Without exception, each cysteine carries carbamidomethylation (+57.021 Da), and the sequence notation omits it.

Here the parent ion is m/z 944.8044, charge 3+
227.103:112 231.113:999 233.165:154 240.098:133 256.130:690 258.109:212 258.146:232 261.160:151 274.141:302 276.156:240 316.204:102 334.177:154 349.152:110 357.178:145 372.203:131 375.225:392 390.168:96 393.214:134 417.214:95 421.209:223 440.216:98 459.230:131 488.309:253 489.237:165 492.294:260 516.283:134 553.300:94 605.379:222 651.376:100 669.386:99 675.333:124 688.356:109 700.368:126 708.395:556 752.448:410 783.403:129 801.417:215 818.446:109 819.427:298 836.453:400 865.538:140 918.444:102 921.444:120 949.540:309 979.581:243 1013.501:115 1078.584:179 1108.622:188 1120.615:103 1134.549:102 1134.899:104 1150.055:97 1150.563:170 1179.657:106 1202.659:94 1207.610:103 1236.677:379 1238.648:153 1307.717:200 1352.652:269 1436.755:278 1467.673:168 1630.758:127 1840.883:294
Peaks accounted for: 276.156 y2 +EK, 375.225 y3 +V, 488.309 y4 +I, 651.376 y5 +Y, 708.395 y6 +G, 836.453 y7 +Q, 949.540 y8 +I, 1078.584 y9 +E, 1352.652 y12 +GGC, 1467.673 y13 +D, 1630.758 y14 +Y, 1840.883 y16 +PI, 1013.501 y18^2 +GK, 1150.055 y20^2 +SW, 274.141 b3 +SSV, 421.209 b4 +F, 1202.659 b11, 258.146 y2-H2O, 818.446 y7-H2O, 819.427 y7-NH3, 256.130 b3-H2O, 516.283 b5-H2O, 393.214 a4, 233.165 internal FL-CO, 261.160 internal FL, 334.177 internal SVF, 349.152 internal QGY, 372.203 internal WGK, 489.237 internal PIYD, 1150.563 y20^2 isotope
First choice: SSVFLSWGKPIYDGGCEIQGYIVEK (confidence 99%)
Elemental formula: C130H194N30O39S | Calculated mass: 2831.3840 Da | Error: +2.6 ppm | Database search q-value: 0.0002 | Measured neutral mass: 2831.391 Da

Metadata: Sample species: Sus scrofa domesticus. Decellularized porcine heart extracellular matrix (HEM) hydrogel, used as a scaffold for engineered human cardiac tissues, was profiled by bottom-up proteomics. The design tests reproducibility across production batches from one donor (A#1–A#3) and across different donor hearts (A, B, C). Sample details: material: decellularized heart extracellular matrix hydrogel. The enzyme used for digestion was trypsin. Run on Q Exactive HF, fragmented with HCD.